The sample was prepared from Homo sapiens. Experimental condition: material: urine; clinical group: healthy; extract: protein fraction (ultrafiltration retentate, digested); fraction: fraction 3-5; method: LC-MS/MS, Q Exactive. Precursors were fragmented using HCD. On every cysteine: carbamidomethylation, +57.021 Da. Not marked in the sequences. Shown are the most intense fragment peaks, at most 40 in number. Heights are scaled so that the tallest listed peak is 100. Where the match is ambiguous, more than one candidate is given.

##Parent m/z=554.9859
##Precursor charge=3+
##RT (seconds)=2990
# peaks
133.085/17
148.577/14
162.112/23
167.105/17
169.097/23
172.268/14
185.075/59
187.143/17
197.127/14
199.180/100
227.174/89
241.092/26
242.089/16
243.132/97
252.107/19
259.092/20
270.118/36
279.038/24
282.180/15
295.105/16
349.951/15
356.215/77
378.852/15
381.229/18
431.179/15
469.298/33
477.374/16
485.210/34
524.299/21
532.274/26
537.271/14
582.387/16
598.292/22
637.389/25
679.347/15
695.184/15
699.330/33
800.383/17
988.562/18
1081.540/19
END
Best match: ILELLPALTTLTNHN (very high, 99%)
Modifications: none
Monoisotopic mass: 1661.9352 Da
Matched intensity: 59%
Backbone bonds with an ion: 9 of 14
Stretches of unproven order: P6-L8, T12-N13, H14-N15
Fragment matches: 169.10 int(PA), 199.18 a2, 227.17 b2, 243.13 int(LE), 252.11 y2-H2O, 270.12 y2, 282.18 int(LPA), 356.22 b3, 469.30 b4, 485.21 y4, 532.27 y10-H2O(2+), 582.39 b5, 598.29 y5, 699.33 y6, 800.38 y7, 1081.54 y10